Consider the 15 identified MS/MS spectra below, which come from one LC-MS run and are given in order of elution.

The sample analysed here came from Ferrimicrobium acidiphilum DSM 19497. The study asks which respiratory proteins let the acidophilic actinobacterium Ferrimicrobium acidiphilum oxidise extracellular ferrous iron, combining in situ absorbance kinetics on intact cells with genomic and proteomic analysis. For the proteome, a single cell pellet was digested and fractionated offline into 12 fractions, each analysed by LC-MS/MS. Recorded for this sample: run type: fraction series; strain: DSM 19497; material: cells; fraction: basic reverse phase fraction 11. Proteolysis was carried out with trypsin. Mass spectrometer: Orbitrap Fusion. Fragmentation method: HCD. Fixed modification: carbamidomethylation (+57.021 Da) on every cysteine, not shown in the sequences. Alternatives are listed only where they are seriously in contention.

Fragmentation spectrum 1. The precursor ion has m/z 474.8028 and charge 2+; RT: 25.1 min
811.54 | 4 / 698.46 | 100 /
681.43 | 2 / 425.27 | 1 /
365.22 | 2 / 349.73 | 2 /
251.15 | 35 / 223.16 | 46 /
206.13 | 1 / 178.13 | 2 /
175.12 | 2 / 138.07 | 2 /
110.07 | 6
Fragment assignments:
175.12 y(1) +R
698.46 y(6)
349.73 y(6) 2+
811.54 y(7) +I
251.15 b(2) +HI
681.43 y(6)-NH3
223.16 a(2)
425.27 int. IPIT
110.07 immonium H
Rank 1: HIPITLVR (prob. 90%)
Elemental formula: C44H77N13O10
Bond coverage: 3 of 7
Order taken from the database: P3-V7

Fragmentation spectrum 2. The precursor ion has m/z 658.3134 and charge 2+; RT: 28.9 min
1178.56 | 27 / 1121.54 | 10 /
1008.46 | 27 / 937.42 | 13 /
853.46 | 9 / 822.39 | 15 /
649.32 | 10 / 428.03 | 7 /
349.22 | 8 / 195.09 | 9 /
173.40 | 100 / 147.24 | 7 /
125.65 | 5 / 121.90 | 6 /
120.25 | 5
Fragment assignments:
822.39 y(7)
937.42 y(8) +D
1008.46 y(9) +A
1121.54 y(10) +I
1178.56 y(11) +G
195.09 b(2) +HG
649.32 precursor-H2O 2+
Rank 1: HGIADMFGPQSR (prob. 90%)
Elemental formula: C56H86N18O17S
Bond coverage: 5 of 11
Order taken from the database: M6-R12

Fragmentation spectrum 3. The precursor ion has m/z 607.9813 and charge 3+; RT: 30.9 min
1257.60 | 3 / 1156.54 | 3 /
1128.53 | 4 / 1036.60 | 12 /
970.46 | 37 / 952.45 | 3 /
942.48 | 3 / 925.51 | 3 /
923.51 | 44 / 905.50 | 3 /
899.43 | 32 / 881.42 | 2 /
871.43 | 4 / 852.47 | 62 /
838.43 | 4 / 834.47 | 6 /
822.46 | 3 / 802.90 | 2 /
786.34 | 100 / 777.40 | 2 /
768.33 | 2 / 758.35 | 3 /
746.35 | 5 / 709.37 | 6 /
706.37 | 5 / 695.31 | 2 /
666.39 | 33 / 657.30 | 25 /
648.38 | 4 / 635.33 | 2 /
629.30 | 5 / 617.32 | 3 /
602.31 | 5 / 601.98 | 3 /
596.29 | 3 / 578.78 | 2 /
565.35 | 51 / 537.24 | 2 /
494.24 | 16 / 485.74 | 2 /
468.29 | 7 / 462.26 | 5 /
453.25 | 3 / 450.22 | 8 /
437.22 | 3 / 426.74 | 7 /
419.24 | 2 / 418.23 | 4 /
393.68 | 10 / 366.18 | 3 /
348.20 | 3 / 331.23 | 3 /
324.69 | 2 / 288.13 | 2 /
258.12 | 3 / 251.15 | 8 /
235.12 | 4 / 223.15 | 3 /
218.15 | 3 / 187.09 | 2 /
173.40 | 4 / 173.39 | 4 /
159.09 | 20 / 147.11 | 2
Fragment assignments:
147.11 y(1) +K
218.15 y(2) +A
331.23 y(3) +L
468.29 y(4) +H
565.35 y(5) +P
666.39 y(6) +T
852.47 y(7) +W
426.74 y(7) 2+
923.51 y(8) +A
462.26 y(8) 2+
1036.60 y(9) +L
251.15 b(2) +HL
366.18 b(3) +D
437.22 b(4) +A
494.24 b(5) +G
657.30 b(6) +Y
786.34 b(7) +E
393.68 b(7) 2+
899.43 b(8) +L
450.22 b(8) 2+
970.46 b(9) +A
485.74 b(9) 2+
1156.54 b(10) +W
578.78 b(10) 2+
1257.60 b(11) +T
629.30 b(11) 2+
746.35 b(13) 2+ +PH
802.90 b(14) 2+ +L
648.38 y(6)-H2O
324.69 y(6)-H2O 2+
834.47 y(7)-H2O
418.23 y(7)-NH3 2+
905.50 y(8)-H2O
453.25 y(8)-H2O 2+
768.33 b(7)-H2O
881.42 b(8)-H2O
952.45 b(9)-H2O
223.15 a(2)
758.35 a(7)
871.43 a(8)
942.48 a(9)
601.98 precursor-H2O 3+
602.31 precursor-NH3 3+
235.12 int. PH
258.12 int. AW
288.13 int. WT
348.20 int. PHL
419.24 int. PHLA
159.09 immonium W
Rank 1: HLDAGYELAWTPHLAK (prob. 99%)
Elemental formula: C85H124N22O23
Bond coverage: 14 of 15
Order taken from the database: H1-L2

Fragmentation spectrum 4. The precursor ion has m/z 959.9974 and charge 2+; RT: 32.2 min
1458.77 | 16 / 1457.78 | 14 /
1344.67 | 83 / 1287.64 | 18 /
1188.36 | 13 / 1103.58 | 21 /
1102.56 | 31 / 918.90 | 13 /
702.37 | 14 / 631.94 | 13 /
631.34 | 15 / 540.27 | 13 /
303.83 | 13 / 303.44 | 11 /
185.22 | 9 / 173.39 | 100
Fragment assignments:
631.34 y(6)
702.37 y(7) +A
1102.56 y(11)
1287.64 y(13) +GQ
1344.67 y(14) +G
1457.78 y(15) +L
Rank 1: VSQFLGGQGTELANGIEAK (prob. 90%)
Elemental formula: C83H135N23O29
Bond coverage: 6 of 18
Order taken from the database: V1-F4, G7-Q8, G9-L12, N14-K19

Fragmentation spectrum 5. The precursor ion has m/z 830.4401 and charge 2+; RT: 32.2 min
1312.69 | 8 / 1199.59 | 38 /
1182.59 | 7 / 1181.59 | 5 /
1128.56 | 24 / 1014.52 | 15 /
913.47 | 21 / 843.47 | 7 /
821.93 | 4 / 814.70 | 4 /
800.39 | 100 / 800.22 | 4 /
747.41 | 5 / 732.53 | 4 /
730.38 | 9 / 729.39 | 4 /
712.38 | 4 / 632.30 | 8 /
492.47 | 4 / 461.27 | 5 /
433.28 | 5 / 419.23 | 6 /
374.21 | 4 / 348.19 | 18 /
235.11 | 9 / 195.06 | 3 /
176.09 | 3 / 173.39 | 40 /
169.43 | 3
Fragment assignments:
632.30 y(6)
800.39 y(8) +PA
913.47 y(9) +L
1014.52 y(10) +T
1128.56 y(11) +N
1199.59 y(12) +A
1312.69 y(13) +I
235.11 b(2) +YA
348.19 b(3) +L
461.27 b(4) +I
747.41 b(7) +ANT
1181.59 y(12)-H2O
1182.59 y(12)-NH3
729.39 b(7)-H2O
730.38 b(7)-NH3
843.47 b(8)-NH3
433.28 a(4)
821.93 precursor-NH3 2+
Rank 1: YALIANTLPAPTGSDR (prob. 99%)
Elemental formula: C73H118N20O24
Bond coverage: 8 of 15
Order taken from the database: Y1-A2, P9-A10, P11-R16

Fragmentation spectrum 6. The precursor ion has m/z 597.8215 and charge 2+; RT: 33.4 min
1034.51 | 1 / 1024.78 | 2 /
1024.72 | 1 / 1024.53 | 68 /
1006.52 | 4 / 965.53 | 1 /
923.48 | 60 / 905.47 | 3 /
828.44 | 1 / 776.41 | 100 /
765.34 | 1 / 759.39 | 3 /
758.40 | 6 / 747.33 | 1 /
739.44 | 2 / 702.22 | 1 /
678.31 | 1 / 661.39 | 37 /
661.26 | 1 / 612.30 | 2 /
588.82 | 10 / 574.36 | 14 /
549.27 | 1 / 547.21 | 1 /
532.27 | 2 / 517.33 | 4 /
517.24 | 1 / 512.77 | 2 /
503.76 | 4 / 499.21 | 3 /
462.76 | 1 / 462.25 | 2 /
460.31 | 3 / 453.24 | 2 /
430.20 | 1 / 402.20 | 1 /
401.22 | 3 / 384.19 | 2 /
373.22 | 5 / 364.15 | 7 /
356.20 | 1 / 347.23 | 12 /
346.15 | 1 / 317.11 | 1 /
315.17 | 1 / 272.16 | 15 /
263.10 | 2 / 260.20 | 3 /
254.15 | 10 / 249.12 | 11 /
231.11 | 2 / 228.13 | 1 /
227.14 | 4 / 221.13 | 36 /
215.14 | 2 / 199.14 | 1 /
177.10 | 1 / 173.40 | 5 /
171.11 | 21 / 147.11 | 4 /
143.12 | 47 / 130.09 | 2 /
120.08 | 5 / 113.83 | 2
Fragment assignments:
147.11 y(1) +K
260.20 y(2) +L
347.23 y(3) +S
460.31 y(4) +L
517.33 y(5) +G
574.36 y(6) +G
661.39 y(7) +S
776.41 y(8) +D
923.48 y(9) +F
462.25 y(9) 2+
1024.53 y(10) +T
512.77 y(10) 2+
171.11 b(2) +GI
272.16 b(3) +T
678.31 b(7)
130.09 y(1)-NH3
758.40 y(8)-H2O
759.39 y(8)-NH3
905.47 y(9)-H2O
453.24 y(9)-H2O 2+
1006.52 y(10)-H2O
503.76 y(10)-H2O 2+
254.15 b(3)-H2O
401.22 b(4)-H2O
143.12 a(2)
588.82 precursor-H2O 2+
215.14 int. IT
221.13 int. TF-CO
228.13 int. GGL
231.11 int. TF-H2O
249.12 int. TF
263.10 int. FD
315.17 int. SGGL
317.11 int. DSGG
364.15 int. TFD
120.08 immonium F
Rank 1: GITFDSGGLSLK (prob. 99%)
Elemental formula: C53H87N13O18
Bond coverage: 10 of 11
Order taken from the database: G1-I2

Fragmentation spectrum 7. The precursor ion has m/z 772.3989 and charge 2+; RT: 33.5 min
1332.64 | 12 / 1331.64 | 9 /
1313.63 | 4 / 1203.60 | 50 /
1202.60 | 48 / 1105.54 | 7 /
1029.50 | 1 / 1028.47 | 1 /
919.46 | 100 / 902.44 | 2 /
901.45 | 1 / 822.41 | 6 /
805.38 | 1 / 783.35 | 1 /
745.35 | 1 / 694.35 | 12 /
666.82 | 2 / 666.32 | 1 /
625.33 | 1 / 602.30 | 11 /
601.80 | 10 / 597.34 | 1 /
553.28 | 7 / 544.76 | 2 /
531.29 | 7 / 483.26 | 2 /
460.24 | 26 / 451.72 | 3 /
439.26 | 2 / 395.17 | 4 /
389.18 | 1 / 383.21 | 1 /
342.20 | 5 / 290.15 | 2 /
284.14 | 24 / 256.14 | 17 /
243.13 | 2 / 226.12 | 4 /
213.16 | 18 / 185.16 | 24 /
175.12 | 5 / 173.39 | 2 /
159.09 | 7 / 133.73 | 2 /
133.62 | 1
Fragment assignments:
175.12 y(1) +R
290.15 y(2) +D
531.29 y(5) +AAV
694.35 y(6) +Y
822.41 y(7) +Q
919.46 y(8) +P
460.24 y(8) 2+
1105.54 y(9) +W
553.28 y(9) 2+
1202.60 y(10) +P
601.80 y(10) 2+
1331.64 y(11) +E
666.32 y(11) 2+
213.16 b(2) +VI
342.20 b(3) +E
439.26 b(4) +P
625.33 b(5) +W
805.38 y(7)-NH3
901.45 y(8)-H2O
902.44 y(8)-NH3
451.72 y(8)-NH3 2+
544.76 y(9)-NH3 2+
1313.63 y(11)-H2O
185.16 a(2)
597.34 a(5)
226.12 int. PQ
243.13 int. IE
256.14 int. PW-CO
284.14 int. PW
159.09 immonium W
602.30 y(10) 2+ iso1
666.82 y(11) 2+ iso1
1203.60 y(10) iso1
1332.64 y(11) iso1
Rank 1: VIEPWPQYAAVDR (prob. 99%)
Elemental formula: C72H106N18O20
Bond coverage: 9 of 12
Order taken from the database: V1-I2, A9-V11

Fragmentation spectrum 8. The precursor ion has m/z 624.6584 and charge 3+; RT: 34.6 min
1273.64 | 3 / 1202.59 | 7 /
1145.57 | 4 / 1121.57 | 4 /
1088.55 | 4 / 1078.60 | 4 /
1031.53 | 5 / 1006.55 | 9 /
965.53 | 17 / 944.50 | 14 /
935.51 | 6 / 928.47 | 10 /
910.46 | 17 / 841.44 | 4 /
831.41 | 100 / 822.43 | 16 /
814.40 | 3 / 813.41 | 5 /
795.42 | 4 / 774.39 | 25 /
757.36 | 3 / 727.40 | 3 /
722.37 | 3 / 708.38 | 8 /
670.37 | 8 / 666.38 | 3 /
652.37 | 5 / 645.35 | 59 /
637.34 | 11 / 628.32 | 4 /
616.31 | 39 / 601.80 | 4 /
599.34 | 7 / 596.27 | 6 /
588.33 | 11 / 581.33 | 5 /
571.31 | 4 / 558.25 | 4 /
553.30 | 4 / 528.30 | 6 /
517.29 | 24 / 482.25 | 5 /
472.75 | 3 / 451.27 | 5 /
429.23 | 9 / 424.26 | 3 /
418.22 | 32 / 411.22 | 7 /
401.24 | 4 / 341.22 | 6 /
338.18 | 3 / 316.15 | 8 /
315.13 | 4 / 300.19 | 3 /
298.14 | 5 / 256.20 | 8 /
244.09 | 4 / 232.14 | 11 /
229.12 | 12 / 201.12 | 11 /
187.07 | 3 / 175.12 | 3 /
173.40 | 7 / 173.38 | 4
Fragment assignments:
175.12 y(1) +R
232.14 y(2) +G
418.22 y(3) +W
517.29 y(4) +V
588.33 y(5) +A
645.35 y(6) +G
774.39 y(7) +E
831.41 y(8) +G
944.50 y(9) +L
472.75 y(9) 2+
1031.53 y(10) +S
1088.55 y(11) +G
1145.57 y(12) +G
1202.59 y(13) +G
601.80 y(13) 2+
1273.64 y(14) +A
722.37 y(16) 2+ +VA
822.43 y(18) 2+ +SI
229.12 b(2) +VE
316.15 b(3) +S
429.23 b(4) +I
528.30 b(5) +V
599.34 b(6) +A
670.37 b(7) +A
727.40 b(8) +G
841.44 b(10) +GG
928.47 b(11) +S
628.32 y(6)-NH3
757.36 y(7)-NH3
298.14 b(3)-H2O
411.22 b(4)-H2O
581.33 b(6)-H2O
652.37 b(7)-H2O
910.46 b(11)-H2O
201.12 a(2)
401.24 a(4)
187.07 int. GE
300.19 int. SIV
Rank 1: VESIVAAGGGSLGEGAVWGR (prob. 99%)
Elemental formula: C81H130N24O27
Bond coverage: 18 of 19
Order taken from the database: V1-E2
Likely co-fragmented peptide: QDALNAWIYR (2+), giving b(2) 244.09, b(3) 315.13, y(2) 338.18, y(3) 451.27, y(5) 708.38, y(7) 935.51, y(8) 1006.55, y(9) 1121.57

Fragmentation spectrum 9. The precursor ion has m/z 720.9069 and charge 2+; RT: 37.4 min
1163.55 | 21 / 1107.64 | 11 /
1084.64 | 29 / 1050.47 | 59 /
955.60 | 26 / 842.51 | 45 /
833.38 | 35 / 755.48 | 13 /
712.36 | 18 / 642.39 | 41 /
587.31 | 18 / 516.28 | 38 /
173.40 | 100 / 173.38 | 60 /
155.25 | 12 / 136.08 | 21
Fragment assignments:
642.39 y(6)
755.48 y(7) +L
842.51 y(8) +S
955.60 y(9) +L
1084.64 y(10) +E
Rank 1: AGEVELSLPVLASR (prob. 90%)
Elemental formula: C63H109N17O21
Bond coverage: 5 of 13
Order taken from the database: A1-V4, P9-R14

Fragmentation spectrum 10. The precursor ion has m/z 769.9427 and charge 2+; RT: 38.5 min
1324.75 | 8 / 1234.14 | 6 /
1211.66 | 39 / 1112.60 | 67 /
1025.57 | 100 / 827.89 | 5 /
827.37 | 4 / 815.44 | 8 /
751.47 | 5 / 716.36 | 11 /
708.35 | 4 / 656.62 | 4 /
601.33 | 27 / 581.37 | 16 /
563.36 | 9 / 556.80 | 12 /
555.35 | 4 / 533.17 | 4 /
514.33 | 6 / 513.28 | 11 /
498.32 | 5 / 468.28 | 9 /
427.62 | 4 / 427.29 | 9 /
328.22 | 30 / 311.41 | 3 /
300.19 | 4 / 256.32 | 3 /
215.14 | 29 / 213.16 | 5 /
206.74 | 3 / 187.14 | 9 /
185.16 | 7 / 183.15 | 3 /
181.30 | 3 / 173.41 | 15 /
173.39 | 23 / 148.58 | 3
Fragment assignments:
601.33 y(5)
716.36 y(6) +D
1025.57 y(9) +PLV
513.28 y(9) 2+
1112.60 y(10) +S
556.80 y(10) 2+
1211.66 y(11) +V
1324.75 y(12) +I
215.14 b(2) +TL
328.22 b(3) +I
427.29 b(4) +V
514.33 b(5) +S
187.14 a(2)
185.16 int. IV-CO
213.16 int. IV
Rank 1: TLIVSPLVDPSELR (prob. 90%)
Elemental formula: C69H119N17O22
Bond coverage: 6 of 13
Order taken from the database: T1-L2, P6-V8, P10-R14

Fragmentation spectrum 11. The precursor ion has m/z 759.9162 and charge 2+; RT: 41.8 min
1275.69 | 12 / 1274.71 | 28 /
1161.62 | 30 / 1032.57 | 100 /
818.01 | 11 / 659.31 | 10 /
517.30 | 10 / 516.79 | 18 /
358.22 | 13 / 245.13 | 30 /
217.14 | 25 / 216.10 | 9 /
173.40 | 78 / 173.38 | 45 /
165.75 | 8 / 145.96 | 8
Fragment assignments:
1032.57 y(8)
516.79 y(8) 2+
1161.62 y(9) +E
1274.71 y(10) +L
245.13 b(2) +MI
358.22 b(3) +L
217.14 a(2)
Rank 1: MILEPEELILYR (prob. 90%)
Elemental formula: C70H115N15O20S
Bond coverage: 3 of 11
Order taken from the database: M1-I2, P5-R12

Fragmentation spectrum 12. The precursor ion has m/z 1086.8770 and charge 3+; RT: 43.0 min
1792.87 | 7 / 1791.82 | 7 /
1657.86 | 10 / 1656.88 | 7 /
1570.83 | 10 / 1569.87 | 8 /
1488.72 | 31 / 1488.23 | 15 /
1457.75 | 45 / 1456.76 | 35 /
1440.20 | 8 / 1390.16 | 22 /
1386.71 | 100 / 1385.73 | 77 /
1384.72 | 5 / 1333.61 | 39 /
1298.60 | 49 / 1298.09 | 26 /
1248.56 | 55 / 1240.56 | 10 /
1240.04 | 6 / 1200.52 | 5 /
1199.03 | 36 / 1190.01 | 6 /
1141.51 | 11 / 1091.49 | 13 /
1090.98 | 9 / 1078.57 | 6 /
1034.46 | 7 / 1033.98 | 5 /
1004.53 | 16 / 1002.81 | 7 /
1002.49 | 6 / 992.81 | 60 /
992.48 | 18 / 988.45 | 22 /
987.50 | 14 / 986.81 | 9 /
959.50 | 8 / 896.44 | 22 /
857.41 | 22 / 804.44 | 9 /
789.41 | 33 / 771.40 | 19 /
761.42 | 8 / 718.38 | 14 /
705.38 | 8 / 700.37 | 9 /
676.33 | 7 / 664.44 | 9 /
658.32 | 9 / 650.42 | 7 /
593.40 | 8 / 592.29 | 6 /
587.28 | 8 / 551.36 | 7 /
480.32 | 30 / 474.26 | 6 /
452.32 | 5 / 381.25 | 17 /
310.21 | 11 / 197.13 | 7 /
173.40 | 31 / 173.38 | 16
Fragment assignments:
474.26 y(4)
857.41 y(8)
988.45 y(9) +M
896.44 y(16) 2+
1033.98 y(18) 2+ +CD
1090.98 y(19) 2+ +N
1141.51 y(20) 2+ +T
1199.03 y(21) 2+ +D
1248.56 y(22) 2+ +V
1298.09 y(23) 2+ +V
1333.61 y(24) 2+ +A
1390.16 y(25) 2+ +I
1488.23 y(27) 2+ +PV
992.48 y(27) 3+
381.25 b(4)
480.32 b(5) +V
593.40 b(6) +I
664.44 b(7) +A
1190.01 y(21)-H2O 2+
1240.04 y(22)-NH3 2+
452.32 a(5)
310.21 int. IPV
992.81 y(27) 3+ iso1
1298.60 y(23) 2+ iso1
Rank 1: LGIPVIAVVDTNCDPELVDHIMPGNDDAIR (prob. 90%)
Elemental formula: C140H228N38O47S2
Bond coverage: 14 of 29
Order taken from the database: L1-I3, C13-D14, P15-I21, P23-D26, D27-R30

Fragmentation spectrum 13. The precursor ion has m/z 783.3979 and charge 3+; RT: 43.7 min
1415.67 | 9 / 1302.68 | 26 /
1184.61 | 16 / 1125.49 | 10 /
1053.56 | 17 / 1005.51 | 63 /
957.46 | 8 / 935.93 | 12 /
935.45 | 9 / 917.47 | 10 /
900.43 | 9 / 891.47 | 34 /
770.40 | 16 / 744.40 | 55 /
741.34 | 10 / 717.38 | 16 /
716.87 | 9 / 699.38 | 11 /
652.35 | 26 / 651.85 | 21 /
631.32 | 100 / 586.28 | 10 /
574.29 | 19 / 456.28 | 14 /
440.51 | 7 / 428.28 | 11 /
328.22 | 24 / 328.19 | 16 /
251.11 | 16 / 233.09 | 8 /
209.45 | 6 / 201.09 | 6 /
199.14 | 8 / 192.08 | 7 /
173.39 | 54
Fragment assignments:
574.29 y(5)
631.32 y(6) +G
744.40 y(7) +L
891.47 y(8) +F
1005.51 y(9) +N
1302.68 y(12) +PSI
651.85 y(12) 2+
652.35 y(18) 3+
717.38 b(6)
917.47 b(8) +AE
586.28 b(5)-H2O
770.40 b(7)-H2O
201.09 int. AE
Rank 1: ETYPLLAEEPSINFLGNVEGR (prob. 90%)
Elemental formula: C105H162N26O35
Bond coverage: 9 of 20
Order taken from the database: E1-Y3, P4-L6, A7-E8, P10-I12, N17-R21

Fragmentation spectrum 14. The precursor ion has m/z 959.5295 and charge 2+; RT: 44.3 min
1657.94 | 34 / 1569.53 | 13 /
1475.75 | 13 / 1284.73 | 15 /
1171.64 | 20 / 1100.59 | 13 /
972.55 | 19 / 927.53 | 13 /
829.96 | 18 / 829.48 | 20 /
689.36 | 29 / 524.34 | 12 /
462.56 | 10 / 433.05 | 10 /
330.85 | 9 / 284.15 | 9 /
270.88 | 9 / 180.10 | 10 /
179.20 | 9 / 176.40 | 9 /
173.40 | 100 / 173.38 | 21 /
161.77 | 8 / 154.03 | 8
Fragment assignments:
689.36 y(6)
972.55 y(9) +GLL
1171.64 y(11) +AQ
1284.73 y(12) +L
1657.94 y(15) +PIY
829.48 y(15) 2+
927.53 precursor-CH4SO 2+
Rank 1: LM[Oxidation]PIYLAQGLLPSNPFK (prob. 90%)
Elemental formula: C91H144N20O23S
Bond coverage: 5 of 16
Order taken from the database: L1-M2, P3-Y5, A7-Q8, G9-L11, P12-K17

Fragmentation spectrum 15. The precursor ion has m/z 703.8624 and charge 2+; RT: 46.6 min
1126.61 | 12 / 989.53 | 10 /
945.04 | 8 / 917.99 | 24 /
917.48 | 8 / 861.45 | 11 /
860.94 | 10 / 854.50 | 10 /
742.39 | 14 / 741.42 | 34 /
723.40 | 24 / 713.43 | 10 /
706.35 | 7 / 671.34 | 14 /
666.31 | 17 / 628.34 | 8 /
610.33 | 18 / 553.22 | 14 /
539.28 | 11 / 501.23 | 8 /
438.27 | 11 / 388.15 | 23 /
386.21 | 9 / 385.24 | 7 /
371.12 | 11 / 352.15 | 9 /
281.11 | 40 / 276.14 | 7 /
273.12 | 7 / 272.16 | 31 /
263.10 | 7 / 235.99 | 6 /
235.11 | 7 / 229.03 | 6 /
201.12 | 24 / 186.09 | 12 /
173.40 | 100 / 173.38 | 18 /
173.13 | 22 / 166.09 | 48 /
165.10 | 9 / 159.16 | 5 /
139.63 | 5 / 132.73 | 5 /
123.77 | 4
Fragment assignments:
166.09 y(1) +F
281.11 y(2) +D
352.15 y(3) +A
553.22 y(5) +SN
666.31 y(6) +L
201.12 b(2) +SL
272.16 b(3) +A
385.24 b(4) +L
628.34 b(7) +ADG
741.42 b(8) +L
854.50 b(9) +L
1126.61 b(12) +SNA
263.10 y(2)-H2O
438.27 b(5)-H2O
610.33 b(7)-H2O
723.40 b(8)-H2O
173.13 a(2)
186.09 int. NA
273.12 int. SNA
386.21 int. LSNA
388.15 int. SNAD
Rank 1: SLALADGLLSNADF (prob. 99%)
Elemental formula: C62H99N15O22
Bond coverage: 9 of 13
Order taken from the database: S1-L2, A5-G7, S10-N11